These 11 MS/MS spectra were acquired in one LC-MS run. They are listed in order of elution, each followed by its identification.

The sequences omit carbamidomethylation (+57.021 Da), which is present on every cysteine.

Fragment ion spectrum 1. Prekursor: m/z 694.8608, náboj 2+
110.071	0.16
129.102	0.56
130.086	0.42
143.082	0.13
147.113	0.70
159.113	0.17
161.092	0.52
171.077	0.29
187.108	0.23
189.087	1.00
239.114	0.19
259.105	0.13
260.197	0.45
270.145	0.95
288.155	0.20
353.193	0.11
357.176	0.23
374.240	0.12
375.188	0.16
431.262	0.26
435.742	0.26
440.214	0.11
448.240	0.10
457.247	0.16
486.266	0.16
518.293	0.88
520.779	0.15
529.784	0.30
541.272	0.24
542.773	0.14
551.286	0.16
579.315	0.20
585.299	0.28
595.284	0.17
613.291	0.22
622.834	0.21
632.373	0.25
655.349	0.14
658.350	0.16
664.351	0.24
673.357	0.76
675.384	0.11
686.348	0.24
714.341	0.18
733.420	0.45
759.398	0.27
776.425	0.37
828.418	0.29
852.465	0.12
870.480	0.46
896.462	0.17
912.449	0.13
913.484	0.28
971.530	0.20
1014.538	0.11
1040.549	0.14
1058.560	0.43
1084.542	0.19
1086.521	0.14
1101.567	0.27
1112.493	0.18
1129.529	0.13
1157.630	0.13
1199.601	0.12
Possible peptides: {"TSVSTHTR[Deamidated]SGNLK": "high, 98%"}
Precursor error: +1.1 ppm; Bonds covered: 11 of 12; Protein match: Soluble lamin-associated protein of 75 kDa (FAM169A, Q9Y6X4); Location: 322-334; Precursor neutral mass: 1387.707 Da
Fragment annotation:
189.09  b2
270.15  b3-H2O
518.29  y5
147.11  y1
129.10  y1-H2O
161.09  a2
260.20  y2
130.09  y1-NH3
776.43  y7
171.08  b2-H2O
585.30  a6
913.48  y8
1101.57  y10
759.40  y7-NH3
431.26  y4
686.35  precursor-NH3²⁺
187.11  int(SV)
357.18  b4-H2O
613.29  b6
288.16  b3
239.11  int(TH)
1084.54  y10-NH3
714.34  b7
1112.49  b11-NH3
159.11  int(SV-CO)
896.46  y8-NH3
595.28  b6-H2O
658.35  y6-NH3
551.29  y10²⁺
457.25  y8²⁺
110.07  imm. H
375.19  b4
542.77  y10-NH3²⁺
1129.53  b11
259.11  int(SGN)
374.24  y3
1014.54  y9
675.38  y6
448.24  y8-H2O²⁺

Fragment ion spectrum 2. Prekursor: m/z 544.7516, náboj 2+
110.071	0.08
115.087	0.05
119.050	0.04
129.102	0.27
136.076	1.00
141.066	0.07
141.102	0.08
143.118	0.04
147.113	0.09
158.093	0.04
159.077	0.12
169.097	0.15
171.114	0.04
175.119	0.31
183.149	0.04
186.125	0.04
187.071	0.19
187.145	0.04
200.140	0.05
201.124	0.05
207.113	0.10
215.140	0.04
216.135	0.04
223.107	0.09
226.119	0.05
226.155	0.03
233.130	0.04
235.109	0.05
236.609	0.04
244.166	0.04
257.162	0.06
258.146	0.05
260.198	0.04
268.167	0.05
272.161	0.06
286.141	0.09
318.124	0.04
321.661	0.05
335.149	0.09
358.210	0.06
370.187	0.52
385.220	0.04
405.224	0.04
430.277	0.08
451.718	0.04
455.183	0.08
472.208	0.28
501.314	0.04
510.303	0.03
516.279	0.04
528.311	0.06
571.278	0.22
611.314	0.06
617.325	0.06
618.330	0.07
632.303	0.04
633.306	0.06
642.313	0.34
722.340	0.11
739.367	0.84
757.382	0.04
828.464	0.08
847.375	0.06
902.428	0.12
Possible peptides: {"GEYPAVHCR": "high, 99%"}
Precursor error: +1.6 ppm; Bonds covered: 7 of 8; Protein match: Solute carrier family 15 member 2 (SLC15A2, Q16348); Location: 554-562; Precursor neutral mass: 1087.489 Da
Fragment annotation:
136.08  imm. Y
739.37  y6
370.19  y6²⁺
642.31  y5
175.12  y1
472.21  y3
571.28  y4
187.07  b2
169.10  int(PA)
902.43  y7
159.08  a2
722.34  y6-NH3
335.15  y2
286.14  y4²⁺
455.18  y3-NH3
141.10  int(PA-CO)
110.07  imm. H
321.66  y5²⁺
268.17  int(PAV)
405.22  int(PAVH)
318.12  y2-NH3
158.09  y1-NH3
171.11  int(AV)
143.12  int(AV-CO)
451.72  y7²⁺

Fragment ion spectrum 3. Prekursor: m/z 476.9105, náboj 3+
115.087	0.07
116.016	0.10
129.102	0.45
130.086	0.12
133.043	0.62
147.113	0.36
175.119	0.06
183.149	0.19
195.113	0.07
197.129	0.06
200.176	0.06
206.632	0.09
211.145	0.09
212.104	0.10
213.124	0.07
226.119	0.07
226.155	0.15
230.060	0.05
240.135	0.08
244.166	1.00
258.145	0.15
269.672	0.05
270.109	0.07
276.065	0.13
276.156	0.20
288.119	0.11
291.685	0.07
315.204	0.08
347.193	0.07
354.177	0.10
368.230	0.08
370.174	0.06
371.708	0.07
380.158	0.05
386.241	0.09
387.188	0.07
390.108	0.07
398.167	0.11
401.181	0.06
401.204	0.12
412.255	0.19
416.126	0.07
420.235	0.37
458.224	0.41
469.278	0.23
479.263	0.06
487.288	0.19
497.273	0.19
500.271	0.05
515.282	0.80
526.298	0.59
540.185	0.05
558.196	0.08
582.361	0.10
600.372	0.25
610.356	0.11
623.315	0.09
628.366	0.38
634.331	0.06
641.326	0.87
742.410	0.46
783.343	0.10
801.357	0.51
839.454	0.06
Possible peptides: {"KVGTEICN[Deamidated]GGPAPK": "high, 99%"}
Precursor error: +1.3 ppm; Bonds covered: 10 of 13; Protein match: Rod cGMP-specific 3',5'-cyclic phosphodiesterase subunit beta (PDE6B, P35913); Location: 834-847; Precursor neutral mass: 1427.710 Da
Fragment annotation:
244.17  y2
641.33  y7
515.28  b5
133.04  imm. C(cam)
526.30  y6
801.36  y8
129.10  y1-H2O
628.37  b6
147.11  y1
600.37  a6
469.28  y5
412.26  y4
497.27  b5-H2O
487.29  a5
226.16  y2-H2O
258.15  b5²⁺
276.07  int(CN[Deamidated])
130.09  y1-NH3
401.20  int(GTEI)
288.12  int(GTE)
610.36  b6-H2O
212.10  int(GGP)
206.63  y4²⁺
211.15  b2-NH3
386.24  b4
315.20  y3
368.23  b4-H2O
226.12  int(GPA)
387.19  int(VGTE)
270.11  int(GTE-H2O)
390.11  int(CN[Deamidated]GG)
200.18  a2
401.18  y8²⁺

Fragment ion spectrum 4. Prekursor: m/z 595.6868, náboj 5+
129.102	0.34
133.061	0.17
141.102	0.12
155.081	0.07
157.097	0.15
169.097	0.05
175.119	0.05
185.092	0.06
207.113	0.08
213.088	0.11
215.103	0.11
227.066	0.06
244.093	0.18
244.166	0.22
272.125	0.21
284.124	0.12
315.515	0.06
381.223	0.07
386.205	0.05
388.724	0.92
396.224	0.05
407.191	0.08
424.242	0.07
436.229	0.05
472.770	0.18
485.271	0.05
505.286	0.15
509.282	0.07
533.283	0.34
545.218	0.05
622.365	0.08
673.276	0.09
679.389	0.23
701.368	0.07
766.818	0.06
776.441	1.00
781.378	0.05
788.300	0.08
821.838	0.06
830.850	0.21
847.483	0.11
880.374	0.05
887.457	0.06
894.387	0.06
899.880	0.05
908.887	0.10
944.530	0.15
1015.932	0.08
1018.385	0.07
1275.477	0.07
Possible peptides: {"DQGKDEDTEEQKEAGVGVDPAPGLQHPK": "high, 99%"}
Precursor error: +0.8 ppm; Bonds covered: 17 of 27; Protein match: Phospholipid-transporting ATPase ABCA7 (ABCA7, Q8IZY2); Location: 2103-2130; Precursor neutral mass: 2973.398 Da
Fragment annotation:
776.44  y7
388.72  y7²⁺
129.10  y1-H2O
533.28  int(PGLQH)
679.39  y6
244.17  y2
830.85  b15²⁺
272.13  int(GVD)
472.77  y9²⁺
244.09  b2
157.10  int(GV)
944.53  y9
141.10  int(PA-CO)
284.12  int(DPA)
213.09  int(DP)
847.48  y8
215.10  int(VD)
908.89  b17²⁺
673.28  b6
788.30  b7
1015.93  b19²⁺
622.37  y5
381.22  y3
1018.39  b9
155.08  int(PG)
424.24  y8²⁺
1275.48  b11
509.28  y4
821.84  b15-H2O²⁺
227.07  b2-NH3
185.09  int(DP-CO)
315.52  y9³⁺
766.82  b13²⁺
396.22  int(PGLQ)
169.10  int(PA)
386.21  int(EQK)
899.88  b17-H2O²⁺
880.37  b16²⁺
436.23  int(GLQH)

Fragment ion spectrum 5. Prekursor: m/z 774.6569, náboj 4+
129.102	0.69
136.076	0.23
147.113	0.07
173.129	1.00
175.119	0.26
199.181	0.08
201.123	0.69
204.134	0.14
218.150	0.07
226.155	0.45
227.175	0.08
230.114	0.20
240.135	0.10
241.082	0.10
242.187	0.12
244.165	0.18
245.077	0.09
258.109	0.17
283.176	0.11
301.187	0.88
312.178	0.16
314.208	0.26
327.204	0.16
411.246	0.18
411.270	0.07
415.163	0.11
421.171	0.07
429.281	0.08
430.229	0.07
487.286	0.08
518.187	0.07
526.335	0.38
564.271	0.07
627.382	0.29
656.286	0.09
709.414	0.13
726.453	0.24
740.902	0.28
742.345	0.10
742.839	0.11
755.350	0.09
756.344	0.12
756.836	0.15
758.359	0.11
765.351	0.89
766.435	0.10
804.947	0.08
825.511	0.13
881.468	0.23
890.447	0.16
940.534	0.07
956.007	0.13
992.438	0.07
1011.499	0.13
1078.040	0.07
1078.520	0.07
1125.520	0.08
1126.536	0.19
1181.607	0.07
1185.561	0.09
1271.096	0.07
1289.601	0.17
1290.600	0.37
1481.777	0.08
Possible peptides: {"TVIIKEEEEDTAEKPGKEEDVVTPKPGK": "high, 99%"}
Precursor error: +2.0 ppm; Bonds covered: 15 of 27; Protein match: Mediator of DNA damage checkpoint protein 1 (MDC1, Q14676); Location: 1836-1863; Precursor neutral mass: 3094.598 Da
Fragment annotation:
173.13  a2
301.19  y3
129.10  y1-H2O
201.12  b2
226.16  int(KP)
526.34  y5
627.38  y6
740.90  y14²⁺
314.21  b3
726.45  y7
327.20  int(TPK)
890.45  y24³⁺
204.13  y2
709.41  y7-NH3
825.51  y8
242.19  int(IK)
283.18  y3-H2O
656.29  int(PGKEED)
245.08  int(ED)
1185.56  b21²⁺
199.18  int(II-CO)
804.95  y15²⁺
227.18  int(II)
429.28  y4
430.23  int(TAEK)
940.53  y9
1078.52  b19²⁺
411.27  y4-H2O
1181.61  y11-NH3
1271.10  y23²⁺
147.11  y1

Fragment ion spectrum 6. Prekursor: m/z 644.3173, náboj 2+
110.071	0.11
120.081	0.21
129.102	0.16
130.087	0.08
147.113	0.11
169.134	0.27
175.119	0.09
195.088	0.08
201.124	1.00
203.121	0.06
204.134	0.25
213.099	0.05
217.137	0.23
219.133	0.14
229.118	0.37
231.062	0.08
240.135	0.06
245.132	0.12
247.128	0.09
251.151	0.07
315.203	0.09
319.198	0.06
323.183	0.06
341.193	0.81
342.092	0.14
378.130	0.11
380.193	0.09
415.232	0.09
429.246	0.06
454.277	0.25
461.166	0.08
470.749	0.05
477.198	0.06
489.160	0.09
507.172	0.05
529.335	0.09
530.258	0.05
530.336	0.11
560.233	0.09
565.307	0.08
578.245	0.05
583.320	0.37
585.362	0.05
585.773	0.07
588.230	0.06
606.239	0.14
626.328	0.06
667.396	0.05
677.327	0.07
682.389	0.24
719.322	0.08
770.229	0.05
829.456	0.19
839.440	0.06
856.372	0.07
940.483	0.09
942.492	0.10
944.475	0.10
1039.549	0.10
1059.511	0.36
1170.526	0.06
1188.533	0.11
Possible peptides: {"VQ[Deamidated]DDFVEIHGK": "high, 99%"}
Precursor error: +4.5 ppm; Bonds covered: 9 of 10; Protein match: Alpha-crystallin A chain (CRYAA, P02489); Location: 89-99; Precursor neutral mass: 1286.620 Da
Fragment annotation:
201.12  a2
341.19  y3
229.12  b2
583.32  y5
1059.51  y9
204.13  y2
454.28  y4
682.39  y6
120.08  imm. F
829.46  y7
129.10  y1-H2O
606.24  b5
110.07  imm. H
147.11  y1
378.13  int(DDF)
944.48  y8
380.19  int(EIH)
415.23  y7²⁺
195.09  int(HG)
231.06  int(DD)
565.31  y5-H2O
130.09  y1-NH3
251.15  int(IH)
585.77  y10-H2O²⁺
588.23  b5-H2O
323.18  y3-H2O
477.20  int(DDFV)
530.26  y9²⁺
507.17  int(Q[Deamidated]DDF)
578.25  a5

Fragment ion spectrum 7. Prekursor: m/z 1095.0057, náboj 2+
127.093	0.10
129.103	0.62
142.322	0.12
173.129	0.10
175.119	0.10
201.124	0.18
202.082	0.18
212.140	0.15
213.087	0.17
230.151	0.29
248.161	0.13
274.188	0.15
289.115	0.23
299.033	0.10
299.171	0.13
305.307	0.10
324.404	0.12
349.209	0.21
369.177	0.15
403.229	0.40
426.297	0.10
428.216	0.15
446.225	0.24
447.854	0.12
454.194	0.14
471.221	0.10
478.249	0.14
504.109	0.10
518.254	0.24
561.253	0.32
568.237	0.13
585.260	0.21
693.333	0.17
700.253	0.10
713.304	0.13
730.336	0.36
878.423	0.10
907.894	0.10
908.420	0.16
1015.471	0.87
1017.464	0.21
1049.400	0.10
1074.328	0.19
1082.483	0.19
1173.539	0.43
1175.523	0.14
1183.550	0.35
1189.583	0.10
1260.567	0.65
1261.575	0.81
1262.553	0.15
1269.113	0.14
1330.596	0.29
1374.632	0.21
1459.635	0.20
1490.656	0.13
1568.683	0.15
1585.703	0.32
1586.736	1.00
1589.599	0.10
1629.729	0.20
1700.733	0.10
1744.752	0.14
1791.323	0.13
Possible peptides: {"SLSNSNPDISGTPTSPDDEVR via the M+1 peak": "fairly high, 90%"}
Bonds covered: 9 of 20; Protein match: Dedicator of cytokinesis protein 7 (DOCK7, Q96N67); Location: 896-916; Precursor neutral mass: 2187.997 Da (M+1 peak)
Fragment annotation:
1015.47  b10
1261.58  y12 13C
1260.57  y12
1173.54  b12
403.23  y3
730.34  y6
518.25  y4
289.12  int(SNS)
585.26  b6-H2O
201.12  b2
274.19  y2
1568.68  y15-NH3
713.30  y6-NH3
175.12  y1
471.22  b5-H2O
173.13  a2

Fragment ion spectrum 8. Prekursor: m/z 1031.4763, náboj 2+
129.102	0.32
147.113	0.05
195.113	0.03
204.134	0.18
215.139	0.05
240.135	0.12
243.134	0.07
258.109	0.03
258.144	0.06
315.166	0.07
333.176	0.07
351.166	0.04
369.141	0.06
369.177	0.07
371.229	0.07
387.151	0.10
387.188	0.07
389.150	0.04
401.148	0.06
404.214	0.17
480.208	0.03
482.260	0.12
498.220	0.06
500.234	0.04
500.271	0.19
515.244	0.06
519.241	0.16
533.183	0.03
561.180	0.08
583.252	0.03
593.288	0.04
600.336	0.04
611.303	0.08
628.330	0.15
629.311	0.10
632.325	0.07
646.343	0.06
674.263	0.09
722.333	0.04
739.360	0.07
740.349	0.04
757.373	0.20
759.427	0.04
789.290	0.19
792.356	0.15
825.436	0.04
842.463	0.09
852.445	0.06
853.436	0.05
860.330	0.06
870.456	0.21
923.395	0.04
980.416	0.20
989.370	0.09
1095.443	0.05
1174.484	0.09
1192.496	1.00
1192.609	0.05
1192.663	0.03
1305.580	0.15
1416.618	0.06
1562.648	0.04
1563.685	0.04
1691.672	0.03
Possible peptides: {"LEKEEQIPDGMCIDAEGK": "high, 99%"}
Precursor error: -0.7 ppm; Bonds covered: 16 of 17; Protein match: Regucalcin (RGN, Q15493); Location: 196-213; Precursor neutral mass: 2060.938 Da
Fragment annotation:
1192.50  y11
129.10  y1-H2O
870.46  b7
980.42  y9
757.37  b6
500.27  b4
204.13  y2
404.21  y4
519.24  y5
1305.58  y12
792.36  y7
482.26  b4-H2O
240.14  int(EK-H2O)
629.31  b5
387.15  int(EEQ)
1174.48  y11-H2O
842.46  a7
674.26  int(PDGMCI)
561.18  int(PDGMC)
611.30  b5-H2O
371.23  b3
243.13  b2
632.33  y6
387.19  y4-NH3
315.17  y3-H2O
333.18  y3
739.36  b6-H2O
369.14  int(EEQ-H2O)
1416.62  y13-NH3
401.15  int(PDGM)
515.24  int(KEEQ)
852.45  b7-H2O
258.14  int(EK)
853.44  b7-NH3
215.14  a2
147.11  y1
1095.44  y10
923.40  y8
740.35  b6-NH3
389.15  int(CID)
500.23  int(EEQI)
258.11  int(EQ)

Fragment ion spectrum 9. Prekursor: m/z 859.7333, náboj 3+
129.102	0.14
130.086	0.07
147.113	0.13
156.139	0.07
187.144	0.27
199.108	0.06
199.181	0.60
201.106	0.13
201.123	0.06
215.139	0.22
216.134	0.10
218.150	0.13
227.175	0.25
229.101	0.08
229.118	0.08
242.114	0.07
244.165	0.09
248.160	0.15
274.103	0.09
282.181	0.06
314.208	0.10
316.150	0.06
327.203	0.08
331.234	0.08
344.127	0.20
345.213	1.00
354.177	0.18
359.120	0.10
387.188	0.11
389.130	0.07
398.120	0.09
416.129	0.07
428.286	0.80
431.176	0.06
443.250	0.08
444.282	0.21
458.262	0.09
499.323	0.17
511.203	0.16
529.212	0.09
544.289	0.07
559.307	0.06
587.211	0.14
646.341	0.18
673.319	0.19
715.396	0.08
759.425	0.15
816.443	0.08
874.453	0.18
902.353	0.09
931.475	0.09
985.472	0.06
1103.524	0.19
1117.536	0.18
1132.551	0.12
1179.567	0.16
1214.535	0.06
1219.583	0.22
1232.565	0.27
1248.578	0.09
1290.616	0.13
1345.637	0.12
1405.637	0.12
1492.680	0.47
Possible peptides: {"SKLESGLTN[Deamidated]GDEPMDQDLSDVPTK": "high, 99%"}
Precursor error: -0.7 ppm; Bonds covered: 17 of 23; Protein match: Cleavage and polyadenylation specificity factor subunit 2 (CPSF2, Q9P2I0); Location: 498-521; Precursor neutral mass: 2576.178 Da
Fragment annotation:
345.21  y3
1232.57  b12
444.28  y4
344.13  int(PMD)
1103.52  b11
673.32  y12²⁺
1117.54  y10
646.34  y6
874.45  y8
759.43  y7
248.16  y2
129.10  y1-H2O
587.21  int(PMDQD)
147.11  y1
1345.64  y12
387.19  int(LESG)
216.13  b2
359.12  int(DQD)
1248.58  y11
458.26  b4
274.10  int(ESG)
931.48  b9
327.20  y3-H2O
715.40  b7
816.44  b8
389.13  int(TN[Deamidated]GD)
130.09  y1-NH3
431.18  int(DLSD)
559.31  y5
199.11  b2-NH3
316.15  int(DLS)

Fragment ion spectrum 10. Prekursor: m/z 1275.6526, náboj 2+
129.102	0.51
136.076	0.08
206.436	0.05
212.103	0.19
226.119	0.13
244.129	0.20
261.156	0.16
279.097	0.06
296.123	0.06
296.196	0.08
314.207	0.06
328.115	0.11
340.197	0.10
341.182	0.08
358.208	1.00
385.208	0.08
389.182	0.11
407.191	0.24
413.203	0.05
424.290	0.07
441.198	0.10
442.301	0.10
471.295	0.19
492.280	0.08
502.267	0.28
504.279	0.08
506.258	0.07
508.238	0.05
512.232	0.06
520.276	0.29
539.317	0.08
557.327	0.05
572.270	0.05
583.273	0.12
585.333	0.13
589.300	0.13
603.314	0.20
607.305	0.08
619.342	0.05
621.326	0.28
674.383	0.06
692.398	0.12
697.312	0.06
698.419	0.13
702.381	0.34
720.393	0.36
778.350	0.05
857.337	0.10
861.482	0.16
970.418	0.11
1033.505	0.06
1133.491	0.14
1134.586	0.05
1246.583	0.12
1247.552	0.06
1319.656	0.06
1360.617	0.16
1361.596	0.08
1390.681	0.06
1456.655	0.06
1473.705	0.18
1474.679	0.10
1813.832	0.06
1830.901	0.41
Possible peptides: {"YDKLTVPDDIAANCIYLNIPNK": "high, 99%"}
Precursor error: +2.8 ppm; Bonds covered: 11 of 21; Protein match: N(G),N(G)-dimethylarginine dimethylaminohydrolase 1 (DDAH1, O94760); Location: 209-230; Precursor neutral mass: 2549.291 Da
Fragment annotation:
358.21  y3
129.10  y1-H2O
1830.90  y16
720.39  b6
702.38  b6-H2O
520.28  b4
621.33  b5
502.27  b4-H2O
407.19  b3
603.31  b5-H2O
244.13  y2-NH3
212.10  int(PN)
471.30  y4
861.48  y7
261.16  y2
585.33  y5
698.42  y6
692.40  a6
583.27  int(PDDIAA)
328.12  int(PDD)
389.18  b3-H2O
441.20  int(PDDI)
442.30  int(KLTV)
340.20  y3-H2O
341.18  y3-NH3
492.28  a4
607.31  b11-H2O²⁺
296.20  int(LTV-H2O)
136.08  imm. Y
504.28  int(IYLN)
314.21  int(LTV)
512.23  int(PDDIA)
279.10  b2
413.20  int(TVPD)

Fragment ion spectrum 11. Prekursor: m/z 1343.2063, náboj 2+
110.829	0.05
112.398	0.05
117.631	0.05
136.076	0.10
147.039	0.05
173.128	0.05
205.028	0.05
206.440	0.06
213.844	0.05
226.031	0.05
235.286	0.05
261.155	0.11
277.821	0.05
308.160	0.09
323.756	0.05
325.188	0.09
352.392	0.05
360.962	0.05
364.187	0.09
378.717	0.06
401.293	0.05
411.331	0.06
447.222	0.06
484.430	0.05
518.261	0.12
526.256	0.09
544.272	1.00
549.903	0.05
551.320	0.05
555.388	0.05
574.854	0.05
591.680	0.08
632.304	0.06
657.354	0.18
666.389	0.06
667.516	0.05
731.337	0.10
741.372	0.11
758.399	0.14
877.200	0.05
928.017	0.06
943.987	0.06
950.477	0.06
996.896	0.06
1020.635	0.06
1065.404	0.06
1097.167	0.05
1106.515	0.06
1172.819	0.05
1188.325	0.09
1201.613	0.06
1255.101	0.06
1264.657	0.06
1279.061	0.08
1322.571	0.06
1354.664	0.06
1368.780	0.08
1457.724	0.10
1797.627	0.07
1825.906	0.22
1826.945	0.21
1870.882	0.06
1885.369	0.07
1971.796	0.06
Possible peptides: {"SLYTANPLPVATTGVDLDVTLPGEGGK": "fairly high, 90%"}
Precursor error: +2.7 ppm; Bonds covered: 7 of 26; Protein match: Protein argonaute-3 (AGO3, Q9H9G7); Location: 91-117; Precursor neutral mass: 2684.398 Da
Fragment annotation:
544.27  y6
657.35  y7
758.40  y8
518.26  b5-H2O
261.16  y3
741.37  y8-NH3
136.08  imm. Y
1457.72  y15
364.19  b3
526.26  y6-H2O
325.19  int(NPL)
632.30  b6-H2O
447.22  y5
173.13  a2

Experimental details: Sample species: Homo sapiens. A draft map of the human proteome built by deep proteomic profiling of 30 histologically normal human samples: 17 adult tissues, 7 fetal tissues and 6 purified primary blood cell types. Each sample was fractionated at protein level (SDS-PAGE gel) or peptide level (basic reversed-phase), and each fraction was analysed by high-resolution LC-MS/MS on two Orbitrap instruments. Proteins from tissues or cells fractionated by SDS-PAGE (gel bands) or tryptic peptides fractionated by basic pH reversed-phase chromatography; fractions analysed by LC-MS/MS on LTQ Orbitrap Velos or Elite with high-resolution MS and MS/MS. The sample: clinical group: histologically normal; time: adult; material: retina; extract: basic reversed-phase peptide fractionation; method: basic reversed-phase fractionation, LTQ Orbitrap Elite; fraction: 17. The proteins had been digested by trypsin. Ions fragmented via HCD.